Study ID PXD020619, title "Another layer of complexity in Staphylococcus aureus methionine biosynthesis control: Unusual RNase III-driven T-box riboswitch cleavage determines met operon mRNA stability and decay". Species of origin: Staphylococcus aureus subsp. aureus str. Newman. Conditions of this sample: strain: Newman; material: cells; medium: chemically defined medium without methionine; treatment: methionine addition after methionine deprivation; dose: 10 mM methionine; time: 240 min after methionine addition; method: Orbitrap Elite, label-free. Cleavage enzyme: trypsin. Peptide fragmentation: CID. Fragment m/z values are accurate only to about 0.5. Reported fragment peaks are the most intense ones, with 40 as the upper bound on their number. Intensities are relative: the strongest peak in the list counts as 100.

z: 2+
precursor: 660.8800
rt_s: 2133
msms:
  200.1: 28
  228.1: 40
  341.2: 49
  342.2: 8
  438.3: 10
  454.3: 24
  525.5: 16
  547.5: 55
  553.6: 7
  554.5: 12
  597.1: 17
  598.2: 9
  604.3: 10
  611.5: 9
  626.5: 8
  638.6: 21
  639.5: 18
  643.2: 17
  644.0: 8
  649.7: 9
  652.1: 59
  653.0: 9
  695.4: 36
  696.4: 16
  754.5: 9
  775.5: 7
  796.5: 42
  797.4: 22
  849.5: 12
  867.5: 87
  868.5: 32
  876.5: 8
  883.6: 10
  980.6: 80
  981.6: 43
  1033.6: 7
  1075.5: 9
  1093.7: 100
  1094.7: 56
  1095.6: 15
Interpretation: [+57.0215]-AVIIATGAEYKK
Conf.: 85%
Modified residues: carbamidomethylation on the N-terminus | Molecular formula: C60H101N15O18 | Calculated mass: 1319.7449 Da | Mass error: +0.4 ppm | Backbone bonds with an ion: 9 of 11 | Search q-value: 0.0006 | Observed mass: 1319.745 Da | Order not fixed by the main ion series: Y10-K12
Assignments:
y10 1093.7
y8 867.5
y9 980.6
prec-H2O(2+) 652.1
y10 isotope 1094.7
y10(2+) 547.5
b3 341.2
y9 isotope 981.6
y7 796.5
b2 228.1
y6 695.4
y8 isotope 868.5
a2 200.1
b4 454.3
y7 isotope 797.4
y5 638.6
y11(2+) 597.1
y6 isotope 696.4
b5 525.5
y8-H2O 849.5
y3 438.3
b9 883.6
b8 754.5
b6 626.5